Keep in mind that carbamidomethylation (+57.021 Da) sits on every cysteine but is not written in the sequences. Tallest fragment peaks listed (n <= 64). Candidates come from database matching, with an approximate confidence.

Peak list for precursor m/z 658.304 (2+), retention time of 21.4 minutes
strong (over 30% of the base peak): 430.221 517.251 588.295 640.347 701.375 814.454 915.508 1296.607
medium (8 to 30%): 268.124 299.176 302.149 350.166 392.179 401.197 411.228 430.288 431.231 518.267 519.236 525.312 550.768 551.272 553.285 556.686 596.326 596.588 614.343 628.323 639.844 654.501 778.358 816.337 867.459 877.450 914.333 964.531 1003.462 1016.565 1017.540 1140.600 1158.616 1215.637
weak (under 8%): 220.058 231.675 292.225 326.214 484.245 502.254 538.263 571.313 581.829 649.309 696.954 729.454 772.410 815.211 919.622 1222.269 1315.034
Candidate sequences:
1. LEASVDYYEAR (highly likely)
PTMs: none | Formula: C58H86N14O21 | Calculated mass: 1314.6092 Da | Matched intensity: 5% | Cleavages seen: 3 of 10 | Protein's organism: Periconia digitata | Measured neutral mass: 1314.593 Da
Peak annotations: b4 401.197; y4 538.263; precursor-H2O 2+ 649.309; b7 778.358; y6 816.337

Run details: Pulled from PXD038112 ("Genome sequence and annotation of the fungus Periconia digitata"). The sample material stems from Periconia digitata. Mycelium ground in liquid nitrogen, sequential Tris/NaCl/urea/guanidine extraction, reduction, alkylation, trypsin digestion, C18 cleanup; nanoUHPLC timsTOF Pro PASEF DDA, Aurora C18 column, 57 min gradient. Sample details: strain: Y3 (CNCM I-4278); material: mycelium. Cleaved with trypsin. Source instrument: timsTOF Pro.